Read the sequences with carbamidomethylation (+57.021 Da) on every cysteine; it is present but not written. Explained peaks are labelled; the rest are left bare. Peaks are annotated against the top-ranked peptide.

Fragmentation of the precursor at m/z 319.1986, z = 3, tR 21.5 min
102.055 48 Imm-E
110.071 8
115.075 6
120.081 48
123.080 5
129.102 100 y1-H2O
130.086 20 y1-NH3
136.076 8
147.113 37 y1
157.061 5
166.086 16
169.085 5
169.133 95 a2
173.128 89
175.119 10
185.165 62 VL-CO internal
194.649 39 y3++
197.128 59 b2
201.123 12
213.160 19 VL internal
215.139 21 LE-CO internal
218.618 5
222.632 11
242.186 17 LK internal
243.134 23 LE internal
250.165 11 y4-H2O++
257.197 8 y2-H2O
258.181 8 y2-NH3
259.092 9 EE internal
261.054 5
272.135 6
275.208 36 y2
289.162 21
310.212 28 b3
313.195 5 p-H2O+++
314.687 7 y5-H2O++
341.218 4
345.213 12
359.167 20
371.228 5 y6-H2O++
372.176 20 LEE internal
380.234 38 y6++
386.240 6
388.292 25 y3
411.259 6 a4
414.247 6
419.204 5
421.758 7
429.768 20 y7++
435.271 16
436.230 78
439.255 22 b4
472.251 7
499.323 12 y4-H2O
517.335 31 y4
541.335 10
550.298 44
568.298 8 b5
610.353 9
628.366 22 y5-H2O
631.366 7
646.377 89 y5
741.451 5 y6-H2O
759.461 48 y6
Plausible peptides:
  PVLEELKK, probability 99%
PTMs: none | Formula: C44H78N10O13 | Precursor mass error: -1.1 ppm | Intensity explained: 67% | Backbone bonds with an ion: 7 of 7 | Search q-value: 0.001 | Stretches of unproven order: none

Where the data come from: The protein sample was treated with trypsin for digestion. Fragment spectra were generated by HCD and measured on Orbitrap Exploris 480.